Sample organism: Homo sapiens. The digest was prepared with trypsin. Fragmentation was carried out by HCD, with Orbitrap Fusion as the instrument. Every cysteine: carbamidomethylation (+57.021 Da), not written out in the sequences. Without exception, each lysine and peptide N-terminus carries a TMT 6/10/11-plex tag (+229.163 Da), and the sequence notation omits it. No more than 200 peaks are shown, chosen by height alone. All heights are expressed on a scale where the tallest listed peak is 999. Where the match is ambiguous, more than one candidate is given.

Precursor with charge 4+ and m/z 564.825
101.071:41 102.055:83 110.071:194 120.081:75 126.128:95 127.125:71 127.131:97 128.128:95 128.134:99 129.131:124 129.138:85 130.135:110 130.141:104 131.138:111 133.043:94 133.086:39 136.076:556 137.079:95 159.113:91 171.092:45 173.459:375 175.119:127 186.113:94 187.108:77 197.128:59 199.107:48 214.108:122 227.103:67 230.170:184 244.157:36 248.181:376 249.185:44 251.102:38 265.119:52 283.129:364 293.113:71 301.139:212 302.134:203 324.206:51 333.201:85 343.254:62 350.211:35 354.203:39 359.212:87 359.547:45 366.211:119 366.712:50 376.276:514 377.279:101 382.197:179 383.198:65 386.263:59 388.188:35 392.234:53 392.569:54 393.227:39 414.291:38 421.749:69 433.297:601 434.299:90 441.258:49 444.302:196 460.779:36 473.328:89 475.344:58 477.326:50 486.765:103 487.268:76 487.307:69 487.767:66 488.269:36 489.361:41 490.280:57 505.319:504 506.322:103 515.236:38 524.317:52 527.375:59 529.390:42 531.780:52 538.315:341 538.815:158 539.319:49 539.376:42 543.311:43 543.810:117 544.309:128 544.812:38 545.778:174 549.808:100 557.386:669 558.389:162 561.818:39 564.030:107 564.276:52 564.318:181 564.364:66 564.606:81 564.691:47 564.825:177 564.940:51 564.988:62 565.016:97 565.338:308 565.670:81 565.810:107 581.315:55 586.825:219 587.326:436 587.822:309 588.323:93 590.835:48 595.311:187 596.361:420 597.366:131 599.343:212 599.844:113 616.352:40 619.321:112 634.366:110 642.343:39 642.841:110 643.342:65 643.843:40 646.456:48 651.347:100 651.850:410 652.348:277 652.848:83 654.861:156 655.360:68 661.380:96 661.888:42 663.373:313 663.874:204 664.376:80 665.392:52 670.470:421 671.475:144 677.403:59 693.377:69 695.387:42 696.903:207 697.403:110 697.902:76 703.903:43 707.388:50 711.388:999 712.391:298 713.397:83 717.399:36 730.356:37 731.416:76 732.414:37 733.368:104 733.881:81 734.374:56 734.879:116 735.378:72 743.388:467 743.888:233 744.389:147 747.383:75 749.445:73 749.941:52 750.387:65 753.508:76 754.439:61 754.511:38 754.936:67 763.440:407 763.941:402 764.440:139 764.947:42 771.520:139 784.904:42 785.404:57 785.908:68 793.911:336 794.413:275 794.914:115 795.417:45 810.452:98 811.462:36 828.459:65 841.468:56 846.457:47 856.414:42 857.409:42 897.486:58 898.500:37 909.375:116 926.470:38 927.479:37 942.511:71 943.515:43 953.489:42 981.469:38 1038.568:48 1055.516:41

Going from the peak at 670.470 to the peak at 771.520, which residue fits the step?
gap=101.050; residue=threonine (T); residue mass=101.048

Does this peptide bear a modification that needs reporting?
No, none.

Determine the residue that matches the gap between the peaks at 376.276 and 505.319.
The distance between the peaks is 129.043, which fits the residue mass of glutamate (E), 129.043.

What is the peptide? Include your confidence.
* LTLLTCQVRPNPEEK [very strong, 99%]

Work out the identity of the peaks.
101.071: imm. Q; 102.055: imm. E; 126.128: tag reporter; 127.125: tag reporter; 127.131: tag reporter; 128.128: tag reporter; 128.134: tag reporter; 129.131: tag reporter; 129.138: tag reporter; 130.135: tag reporter; 130.141: tag reporter; 131.138: tag reporter; 133.043: imm. C(cam); 230.170: intact tag; 244.157: y2-H2O^2+; 343.254: b1; 366.211: y4^2+; 366.712: y4^2+ isotope; 376.276: y1; 377.279: y1 isotope; 444.302: b2; 487.307: y2-H2O; 505.319: y2; 506.322: y2 isotope; 529.390: a3; 539.376: b3-H2O; 549.808: y7^2+; 557.386: b3; 558.389: b3 isotope; 564.825: parent^4+; 590.835: y8-NH3^2+; 599.343: y8^2+; 599.844: y8^2+ isotope; 616.352: y3-H2O; 634.366: y3; 654.861: y9-NH3^2+; 655.360: y9-NH3^2+ isotope; 663.373: y9^2+; 663.874: y9^2+ isotope; 664.376: y9^2+ 2nd isotope; 670.470: b4; 671.475: b4 isotope; 731.416: y4; 732.414: y4 isotope; 734.879: y10-NH3^2+; 735.378: y10-NH3^2+ isotope; 743.388: y10^2+; 743.888: y10^2+ isotope; 744.389: y10^2+ 2nd isotope; 753.508: b5-H2O; 754.439: b11-H2O^2+; 754.511: b5-H2O isotope; 754.936: b11-H2O^2+ isotope; 763.440: b11^2+; 763.941: b11^2+ isotope; 764.440: b11^2+ 2nd isotope; 764.947: b11^2+ 3rd isotope; 771.520: b5; 784.904: y11-H2O^2+; 785.404: y11-NH3^2+; 785.908: y11-NH3^2+ isotope; 793.911: y11^2+; 794.413: y11^2+ isotope; 794.914: y11^2+ 2nd isotope; 795.417: y11^2+ 3rd isotope; 942.511: y6; 943.515: y6 isotope